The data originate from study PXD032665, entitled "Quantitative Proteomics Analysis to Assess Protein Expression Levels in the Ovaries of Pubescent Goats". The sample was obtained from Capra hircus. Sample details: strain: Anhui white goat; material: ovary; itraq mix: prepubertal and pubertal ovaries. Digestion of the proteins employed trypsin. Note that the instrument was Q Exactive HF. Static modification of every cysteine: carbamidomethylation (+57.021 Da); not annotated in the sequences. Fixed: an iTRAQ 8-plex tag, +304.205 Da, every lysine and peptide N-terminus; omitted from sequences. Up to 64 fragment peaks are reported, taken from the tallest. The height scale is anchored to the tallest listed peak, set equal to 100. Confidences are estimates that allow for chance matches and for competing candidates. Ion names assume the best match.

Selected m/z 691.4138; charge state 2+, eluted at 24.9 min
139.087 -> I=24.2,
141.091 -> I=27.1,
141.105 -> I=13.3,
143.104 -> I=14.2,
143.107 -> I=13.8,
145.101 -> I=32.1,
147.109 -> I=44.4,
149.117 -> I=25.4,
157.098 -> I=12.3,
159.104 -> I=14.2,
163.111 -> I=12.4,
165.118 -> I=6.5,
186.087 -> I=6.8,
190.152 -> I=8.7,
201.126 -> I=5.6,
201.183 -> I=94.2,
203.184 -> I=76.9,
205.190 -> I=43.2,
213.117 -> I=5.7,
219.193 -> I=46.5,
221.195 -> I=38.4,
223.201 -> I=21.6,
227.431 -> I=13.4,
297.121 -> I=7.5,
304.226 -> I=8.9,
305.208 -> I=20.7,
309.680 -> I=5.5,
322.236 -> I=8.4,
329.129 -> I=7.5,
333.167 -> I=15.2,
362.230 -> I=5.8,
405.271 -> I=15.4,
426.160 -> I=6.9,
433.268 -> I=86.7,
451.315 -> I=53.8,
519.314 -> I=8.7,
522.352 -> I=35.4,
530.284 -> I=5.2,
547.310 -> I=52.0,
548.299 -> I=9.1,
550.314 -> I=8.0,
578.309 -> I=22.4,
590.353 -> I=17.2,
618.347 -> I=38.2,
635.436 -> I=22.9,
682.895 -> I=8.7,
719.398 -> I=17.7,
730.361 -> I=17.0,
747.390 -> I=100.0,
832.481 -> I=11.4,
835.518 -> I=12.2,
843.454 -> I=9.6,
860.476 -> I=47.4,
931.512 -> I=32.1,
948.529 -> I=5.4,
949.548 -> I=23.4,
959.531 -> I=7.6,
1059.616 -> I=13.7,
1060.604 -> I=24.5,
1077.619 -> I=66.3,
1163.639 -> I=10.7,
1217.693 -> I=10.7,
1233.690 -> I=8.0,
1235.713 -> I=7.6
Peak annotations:
747.390 b4+
433.268 b1+
451.315 y1+
547.310 b2+
860.476 b5+
618.347 b3+
522.352 y2+
931.512 b6+
949.548 y6+
635.436 y3+
719.398 a4+
590.353 a3+
730.361 b4-NH3+
405.271 a1+
835.518 y5+
832.481 a5+
843.454 b5-NH3+
519.314 a2+
682.895 prec-NH3++
530.284 b2-NH3+
Peptide: QNAELAK, probability 0.99
Modified residues: only the fixed ones; Molecular formula: C46[13C]14H104N16[15N]2O18; Precursor error: -4.0 ppm; Share of listed intensity explained: 41%; Bonds covered: 6 of 6; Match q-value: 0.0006; Taxon: Capra hircus; Neutral mass: 1380.813 Da